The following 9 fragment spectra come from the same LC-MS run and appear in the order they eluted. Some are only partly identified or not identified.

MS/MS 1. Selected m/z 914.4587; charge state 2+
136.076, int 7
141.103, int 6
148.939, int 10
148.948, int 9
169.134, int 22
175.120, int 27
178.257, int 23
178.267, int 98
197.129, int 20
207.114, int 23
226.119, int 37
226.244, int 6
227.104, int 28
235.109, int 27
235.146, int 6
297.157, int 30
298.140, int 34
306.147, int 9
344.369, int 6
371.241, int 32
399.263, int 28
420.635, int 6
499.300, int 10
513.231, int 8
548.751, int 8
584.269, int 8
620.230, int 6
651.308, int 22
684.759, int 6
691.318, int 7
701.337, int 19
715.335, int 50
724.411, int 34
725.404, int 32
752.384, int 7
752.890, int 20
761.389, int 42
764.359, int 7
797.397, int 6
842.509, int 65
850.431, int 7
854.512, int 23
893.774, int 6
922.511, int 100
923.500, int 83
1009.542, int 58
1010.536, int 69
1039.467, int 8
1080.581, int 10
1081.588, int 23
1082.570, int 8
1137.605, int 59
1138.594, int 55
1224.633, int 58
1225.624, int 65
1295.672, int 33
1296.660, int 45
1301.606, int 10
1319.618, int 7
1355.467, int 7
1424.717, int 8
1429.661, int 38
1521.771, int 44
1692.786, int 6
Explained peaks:
  175.120 y(1) +R
  371.241 y(3) +PV
  499.300 y(4) +Q
  724.411 y(6) +PQ
  922.511 y(8) +PT
  1009.542 y(9) +S
  1080.581 y(10) +A
  1137.605 y(11) +G
  1224.633 y(12) +S
  1295.672 y(13) +A
  1424.717 y(14) +Q(deam)
  1521.771 y(15) +P
  761.389 y(15)^2
  235.109 b(2) +AY
  306.147 b(3) +A
  752.384 y(15)-H2O^2
  207.114 a(2)
  298.140 int(APQ(deam))
  513.231 int(PQ(deam)ASGA)
  136.076 immonium Y
  752.890 y(15)-H2O^2 13C
  1010.536 y(9) 13C
  1081.588 y(10) 13C
Candidates:
* AYAPQ(deam)ASGASPTPQQPVR as its M+1 isotope (confidence 90%)
Cleavages seen: 13 of 17

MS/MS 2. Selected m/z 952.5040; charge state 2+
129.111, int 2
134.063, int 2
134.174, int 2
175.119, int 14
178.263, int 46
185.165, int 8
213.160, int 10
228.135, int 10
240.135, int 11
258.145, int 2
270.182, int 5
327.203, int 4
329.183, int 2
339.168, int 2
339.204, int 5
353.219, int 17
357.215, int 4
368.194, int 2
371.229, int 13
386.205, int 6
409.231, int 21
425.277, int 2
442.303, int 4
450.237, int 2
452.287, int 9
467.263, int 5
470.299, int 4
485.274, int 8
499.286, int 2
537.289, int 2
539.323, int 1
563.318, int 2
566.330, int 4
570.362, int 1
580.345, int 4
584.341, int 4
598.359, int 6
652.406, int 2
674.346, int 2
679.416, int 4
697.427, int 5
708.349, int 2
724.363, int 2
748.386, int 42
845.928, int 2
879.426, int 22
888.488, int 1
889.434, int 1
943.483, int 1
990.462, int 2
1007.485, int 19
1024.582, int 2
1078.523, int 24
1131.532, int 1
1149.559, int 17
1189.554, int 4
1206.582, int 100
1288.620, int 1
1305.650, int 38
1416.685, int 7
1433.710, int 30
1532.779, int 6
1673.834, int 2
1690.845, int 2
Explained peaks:
  175.119 y(1) +R
  409.231 y(3) +PH
  537.289 y(4) +Q
  748.386 y(6) +PN
  879.426 y(7) +M
  1007.485 y(8) +Q
  1078.523 y(9) +A
  1149.559 y(10) +A
  1206.582 y(11) +G
  1305.650 y(12) +V
  1433.710 y(13) +Q
  1532.779 y(14) +V
  1690.845 y(16) +GT
  845.928 y(16)^2
  213.160 b(2) +IV
  270.182 b(3) +G
  371.229 b(4) +T
  470.299 b(5) +V
  598.359 b(6) +Q
  697.427 b(7) +V
  1024.582 b(11)
  990.462 y(8)-NH3
  1189.554 y(11)-NH3
  1288.620 y(12)-NH3
  1416.685 y(13)-NH3
  1673.834 y(16)-NH3
  353.219 b(4)-H2O
  452.287 b(5)-H2O
  580.345 b(6)-H2O
  679.416 b(7)-H2O
  185.165 a(2)
  442.303 a(5)
  570.362 a(6)
  943.483 prec-NH3^2
  228.135 int(VQ)
  240.135 int(VGT-H2O)
  258.145 int(VGT)
  327.203 int(VQV)
  329.183 int(TVQ)
  357.215 int(VGTV)
  386.205 int(GTVQ)
Candidates:
* IVGTVQVGAAQMPNQPHR as its M+1 isotope (confidence 99%)
Cleavages seen: 14 of 17 | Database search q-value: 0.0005

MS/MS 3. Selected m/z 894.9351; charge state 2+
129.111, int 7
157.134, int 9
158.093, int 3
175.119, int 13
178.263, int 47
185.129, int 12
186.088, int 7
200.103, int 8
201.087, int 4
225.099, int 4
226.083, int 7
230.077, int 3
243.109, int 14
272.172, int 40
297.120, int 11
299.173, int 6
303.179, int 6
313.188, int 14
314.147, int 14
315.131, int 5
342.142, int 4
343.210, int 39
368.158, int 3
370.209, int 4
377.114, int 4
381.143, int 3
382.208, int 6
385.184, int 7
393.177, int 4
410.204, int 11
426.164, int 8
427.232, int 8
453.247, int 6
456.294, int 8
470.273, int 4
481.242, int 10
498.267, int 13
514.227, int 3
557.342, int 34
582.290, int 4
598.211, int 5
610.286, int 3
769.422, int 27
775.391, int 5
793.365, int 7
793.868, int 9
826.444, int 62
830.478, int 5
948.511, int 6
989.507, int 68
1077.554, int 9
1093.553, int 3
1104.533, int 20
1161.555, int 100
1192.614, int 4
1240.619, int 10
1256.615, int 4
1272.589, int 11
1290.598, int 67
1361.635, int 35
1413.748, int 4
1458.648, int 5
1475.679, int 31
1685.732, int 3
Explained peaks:
  175.119 y(1) +R
  272.172 y(2) +P
  343.210 y(3) +A
  456.294 y(4) +I
  557.342 y(5) +T
  769.422 y(7) +PD
  826.444 y(8) +G
  989.507 y(9) +Y
  1104.533 y(10) +D
  1161.555 y(11) +G
  1290.598 y(12) +E
  1361.635 y(13) +A
  1475.679 y(14) +N
  185.129 b(2) +LA
  313.188 b(3) +Q
  427.232 b(4) +N
  498.267 b(5) +A
  158.093 y(1)-NH3
  1272.589 y(12)-H2O
  1458.648 y(14)-NH3
  793.365 y(15)-H2O^2
  410.204 b(4)-NH3
  481.242 b(5)-NH3
  610.286 b(6)-NH3
  157.134 a(2)
  470.273 a(5)
  186.088 int(NA)
  200.103 int(AQ)
  201.087 int(AE)
  243.109 int(QN)
  297.120 int(NAE-H2O)
  314.147 int(AQN)
  315.131 int(NAE)
  385.184 int(AQNA)
  793.868 y(15)-H2O^2 13C
Candidates:
* LAQNAEGDYGPDTIAPR as its M+1 isotope (confidence 99%)
Cleavages seen: 14 of 16 | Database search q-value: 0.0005

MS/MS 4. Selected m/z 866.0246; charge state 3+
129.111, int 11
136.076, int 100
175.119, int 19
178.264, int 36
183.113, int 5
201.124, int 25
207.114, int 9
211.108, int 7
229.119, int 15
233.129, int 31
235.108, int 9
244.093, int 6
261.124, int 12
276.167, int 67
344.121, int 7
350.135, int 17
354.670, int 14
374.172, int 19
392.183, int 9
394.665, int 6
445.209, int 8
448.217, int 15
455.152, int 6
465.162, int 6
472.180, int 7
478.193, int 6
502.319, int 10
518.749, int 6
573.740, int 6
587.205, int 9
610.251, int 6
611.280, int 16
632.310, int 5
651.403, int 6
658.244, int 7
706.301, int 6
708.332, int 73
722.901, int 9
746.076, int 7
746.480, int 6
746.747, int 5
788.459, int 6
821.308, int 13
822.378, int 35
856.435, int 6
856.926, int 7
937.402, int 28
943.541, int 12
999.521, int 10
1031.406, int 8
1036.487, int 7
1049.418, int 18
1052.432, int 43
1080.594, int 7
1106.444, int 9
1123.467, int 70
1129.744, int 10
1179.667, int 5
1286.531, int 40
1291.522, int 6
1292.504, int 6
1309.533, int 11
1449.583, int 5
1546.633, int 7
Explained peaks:
  175.119 y(1) +R
  276.167 y(2) +T
  448.217 y(4) +GD
  611.280 y(5) +Y
  708.332 y(6) +P
  354.670 y(6)^2
  822.378 y(7) +N
  937.402 y(8) +D
  1052.432 y(9) +D
  1123.467 y(10) +A
  1286.531 y(11) +Y
  1449.583 y(12) +Y
  229.119 b(2) +EV
  392.183 b(3) +Y
  706.301 b(6) +ADQ
  1049.418 b(10)
  1309.533 b(12) +PY
  1106.444 y(10)-NH3
  211.108 b(2)-H2O
  374.172 b(3)-H2O
  445.209 b(4)-H2O
  1031.406 b(10)-H2O
  1291.522 b(12)-H2O
  1292.504 b(12)-NH3
  201.124 a(2)
  207.114 int(YA-CO)
  233.129 int(PY-CO)
  235.108 int(YA)
  244.093 int(DQ)
  261.124 int(PY)
  344.121 int(GGND)
  350.135 int(YAD)
  465.162 int(YADD)
  478.193 int(YADQ)
  610.251 int(PYYAD)
  136.076 immonium Y
Candidates:
* EVYADQGGNDPYYADDNPYGDTR as its M+1 isotope (confidence 99%)
Cleavages seen: 15 of 22 | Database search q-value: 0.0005

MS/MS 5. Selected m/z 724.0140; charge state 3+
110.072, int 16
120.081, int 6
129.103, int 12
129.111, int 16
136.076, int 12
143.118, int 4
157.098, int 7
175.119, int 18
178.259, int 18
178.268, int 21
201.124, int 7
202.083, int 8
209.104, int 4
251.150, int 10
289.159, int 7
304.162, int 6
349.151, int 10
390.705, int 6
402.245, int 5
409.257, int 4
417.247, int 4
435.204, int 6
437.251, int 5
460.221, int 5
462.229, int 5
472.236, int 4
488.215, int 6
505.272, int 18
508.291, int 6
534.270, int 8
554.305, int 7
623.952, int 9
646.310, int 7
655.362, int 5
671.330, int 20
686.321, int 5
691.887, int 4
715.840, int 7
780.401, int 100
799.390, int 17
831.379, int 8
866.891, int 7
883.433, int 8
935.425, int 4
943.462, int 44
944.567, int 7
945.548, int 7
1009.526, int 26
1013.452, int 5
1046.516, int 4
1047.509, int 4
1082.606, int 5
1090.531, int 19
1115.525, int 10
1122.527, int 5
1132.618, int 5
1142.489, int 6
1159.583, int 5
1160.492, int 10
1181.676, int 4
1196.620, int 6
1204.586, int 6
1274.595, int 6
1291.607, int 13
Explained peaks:
  175.119 y(1) +R
  304.162 y(2) +E
  435.204 y(3) +M
  534.270 y(4) +V
  671.330 y(5) +H
  799.390 y(6) +Q
  1009.526 y(8) +PL
  505.272 y(8)^2
  831.379 y(13)^2
  866.891 y(14)^2 +A
  935.425 y(15)^2 +H
  623.952 y(15)^3
  201.124 b(2) +IS
  437.251 b(4) +VH
  508.291 b(5) +A
  655.362 b(6) +F
  1013.452 b(9)-H2O
  1142.489 b(10)-H2O
  409.257 a(4)
  110.072 immonium H
  120.081 immonium F
Candidates:
* ISVHAFC(cam)ESEPLQHVMER as its M+1 isotope (confidence 99%)
Cleavages seen: 12 of 17 | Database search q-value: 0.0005

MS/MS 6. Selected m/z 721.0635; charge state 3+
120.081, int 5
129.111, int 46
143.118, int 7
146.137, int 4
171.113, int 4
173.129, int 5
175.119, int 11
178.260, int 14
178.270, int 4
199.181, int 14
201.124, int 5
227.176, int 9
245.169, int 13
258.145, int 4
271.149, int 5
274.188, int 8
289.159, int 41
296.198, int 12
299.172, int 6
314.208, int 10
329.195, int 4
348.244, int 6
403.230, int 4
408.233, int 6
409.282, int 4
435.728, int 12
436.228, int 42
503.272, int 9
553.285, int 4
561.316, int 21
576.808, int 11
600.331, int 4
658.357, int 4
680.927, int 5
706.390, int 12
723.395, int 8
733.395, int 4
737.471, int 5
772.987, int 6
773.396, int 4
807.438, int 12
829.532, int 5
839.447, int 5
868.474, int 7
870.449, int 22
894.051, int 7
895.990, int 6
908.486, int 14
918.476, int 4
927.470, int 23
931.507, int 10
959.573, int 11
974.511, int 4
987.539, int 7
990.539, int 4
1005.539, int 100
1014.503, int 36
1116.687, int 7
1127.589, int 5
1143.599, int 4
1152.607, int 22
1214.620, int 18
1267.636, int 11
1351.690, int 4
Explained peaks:
  175.119 y(1) +R
  329.195 y(3) +PG
  553.285 y(5) +SH
  723.395 y(7) +GI
  1143.599 y(11)
  1351.690 y(13) +AH
  839.447 y(16)^2 +NVI
  895.990 y(17)^2 +L
  931.507 y(18)^2 +A
  171.113 b(2) +GL
  299.172 b(3) +Q
  143.118 a(2)
  120.081 immonium F
Candidates:
* GLQALNVIAHSSFVGISHPGR as its M+1 isotope (confidence 85%)
Cleavages seen: 10 of 20 | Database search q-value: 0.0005

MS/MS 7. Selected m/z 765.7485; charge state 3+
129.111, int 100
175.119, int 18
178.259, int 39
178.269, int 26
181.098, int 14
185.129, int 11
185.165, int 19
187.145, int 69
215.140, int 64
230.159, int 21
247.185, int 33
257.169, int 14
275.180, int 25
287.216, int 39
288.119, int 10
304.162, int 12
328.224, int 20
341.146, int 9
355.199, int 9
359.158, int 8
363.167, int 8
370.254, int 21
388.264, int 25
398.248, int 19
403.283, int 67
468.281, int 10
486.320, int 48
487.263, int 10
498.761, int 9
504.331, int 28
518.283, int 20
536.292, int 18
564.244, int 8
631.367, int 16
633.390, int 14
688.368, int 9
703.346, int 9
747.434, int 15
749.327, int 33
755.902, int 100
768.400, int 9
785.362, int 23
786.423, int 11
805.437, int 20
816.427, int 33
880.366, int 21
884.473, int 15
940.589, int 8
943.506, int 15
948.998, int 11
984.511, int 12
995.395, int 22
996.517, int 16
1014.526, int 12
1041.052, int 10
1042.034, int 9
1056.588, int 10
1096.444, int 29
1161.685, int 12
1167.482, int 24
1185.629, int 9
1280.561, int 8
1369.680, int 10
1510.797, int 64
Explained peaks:
  175.119 y(1) +R
  181.098 y(3)^2 +AD
  1369.680 y(13)
  185.165 a(2)
Candidates:
* LVAGSDVAIVGIDDSHSALIADR as its M+1 isotope (confidence 20%)
* RLGADLAARSISDLFGDLTFR as its M+1 isotope (confidence 10%)
Different peptides fit this precursor.

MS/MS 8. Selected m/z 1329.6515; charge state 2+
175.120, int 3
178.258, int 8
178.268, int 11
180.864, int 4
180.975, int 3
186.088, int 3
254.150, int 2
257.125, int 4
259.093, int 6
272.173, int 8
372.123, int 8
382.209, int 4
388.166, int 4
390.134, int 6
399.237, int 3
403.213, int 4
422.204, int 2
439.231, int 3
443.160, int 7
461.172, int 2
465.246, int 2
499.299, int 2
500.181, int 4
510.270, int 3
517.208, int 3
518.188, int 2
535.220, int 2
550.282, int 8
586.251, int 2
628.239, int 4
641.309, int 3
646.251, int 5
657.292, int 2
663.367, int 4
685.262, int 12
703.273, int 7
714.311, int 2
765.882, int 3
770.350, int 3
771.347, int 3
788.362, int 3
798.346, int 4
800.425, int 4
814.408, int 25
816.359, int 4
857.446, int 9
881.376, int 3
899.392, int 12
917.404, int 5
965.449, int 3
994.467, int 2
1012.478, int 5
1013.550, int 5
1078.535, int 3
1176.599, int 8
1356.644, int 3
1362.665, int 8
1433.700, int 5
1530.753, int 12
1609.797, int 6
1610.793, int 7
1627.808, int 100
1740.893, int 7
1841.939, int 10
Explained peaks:
  175.120 y(1) +R
  272.173 y(2) +P
  403.213 y(3) +M
  550.282 y(4) +F
  663.367 y(5) +I
  800.425 y(6) +H
  857.446 y(7) +G
  1176.599 y(10) +YGV
  1362.665 y(12) +GE
  1433.700 y(13) +A
  1530.753 y(14) +P
  765.882 y(14)^2
  1627.808 y(15) +P
  814.408 y(15)^2
  1740.893 y(16) +L
  1841.939 y(17) +T
  259.093 b(2) +EE
  390.134 b(3) +M
  461.172 b(4) +A
  518.188 b(5) +G
  646.251 b(6) +Q
  703.273 b(7) +G
  816.359 b(8) +I
  917.404 b(9) +T
  1609.797 y(15)-H2O
  1610.793 y(15)-NH3
  372.123 b(3)-H2O
  443.160 b(4)-H2O
  500.181 b(5)-H2O
  628.239 b(6)-H2O
  685.262 b(7)-H2O
  798.346 b(8)-H2O
  899.392 b(9)-H2O
  1012.478 b(10)-H2O
  788.362 a(8)
  186.088 int(GQ)
  257.125 int(AGQ)
  388.166 int(MAGQ)
Candidates:
* EEMAGQGITLPPAGEYGVGHIFMPR as its M+1 isotope (confidence 99%)
Cleavages seen: 20 of 24 | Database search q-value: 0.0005

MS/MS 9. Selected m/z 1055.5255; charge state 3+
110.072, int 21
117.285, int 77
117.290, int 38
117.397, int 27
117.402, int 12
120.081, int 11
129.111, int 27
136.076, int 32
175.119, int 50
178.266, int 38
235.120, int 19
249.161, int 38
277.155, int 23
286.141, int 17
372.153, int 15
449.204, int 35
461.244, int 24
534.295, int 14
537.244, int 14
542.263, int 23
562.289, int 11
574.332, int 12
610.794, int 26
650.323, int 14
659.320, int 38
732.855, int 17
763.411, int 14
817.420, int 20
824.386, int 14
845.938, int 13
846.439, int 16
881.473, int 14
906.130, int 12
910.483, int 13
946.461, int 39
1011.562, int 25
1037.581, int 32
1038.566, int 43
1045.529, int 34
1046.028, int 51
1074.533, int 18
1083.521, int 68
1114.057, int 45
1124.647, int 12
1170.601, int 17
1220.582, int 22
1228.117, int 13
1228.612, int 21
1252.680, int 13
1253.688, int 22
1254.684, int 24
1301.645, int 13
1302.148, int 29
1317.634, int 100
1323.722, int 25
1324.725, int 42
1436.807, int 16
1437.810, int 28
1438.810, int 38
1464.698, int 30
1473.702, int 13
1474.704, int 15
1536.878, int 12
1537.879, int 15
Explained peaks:
  175.119 y(1) +R
  461.244 y(4) +AQS
  574.332 y(5) +I
  817.420 y(7) +NE
  946.461 y(8) +E
  1083.521 y(9) +H
  542.263 y(9)^2
  1220.582 y(10) +H
  610.794 y(10)^2
  1317.634 y(11) +P
  659.320 y(11)^2
  1464.698 y(12) +F
  732.855 y(12)^2
  845.938 y(14)^2 +LI
  1045.529 y(19)^2
  1114.057 y(20)^2 +H
  1170.601 y(21)^2 +I
  1228.117 y(22)^2 +D
  1301.645 y(23)^2 +F
  277.155 b(2) +YL
  449.204 b(4) +GD
  562.289 b(5) +I
  824.386 b(7) +FD
  1074.533 b(9) +IH
  1473.702 b(14)
  249.161 a(2)
  534.295 a(5)
  235.120 int(PH)
  286.141 int(LGD)
  110.072 immonium H
  120.081 immonium F
  136.076 immonium Y
  846.439 y(14)^2 13C
  1046.028 y(19)^2 13C
  1228.612 y(22)^2 13C
  1302.148 y(23)^2 13C
  1474.704 b(14) 13C
Candidates:
* YLGDIFDIHGGGLDLIFPHHENEIAQSR as its M+1 isotope (confidence 99%)
Cleavages seen: 17 of 27 | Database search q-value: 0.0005

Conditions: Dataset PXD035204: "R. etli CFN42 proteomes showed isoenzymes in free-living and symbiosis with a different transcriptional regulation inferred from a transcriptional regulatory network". Species: Rhizobium etli CFN 42. Sample conditions: strain: CFN42; material: free-living cells; setting: free-living culture; time: 6 h growth; medium: minimal medium with ammonium chloride and succinate. enzyme=trypsin. MS/MS on LTQ, fragmentation by HCD.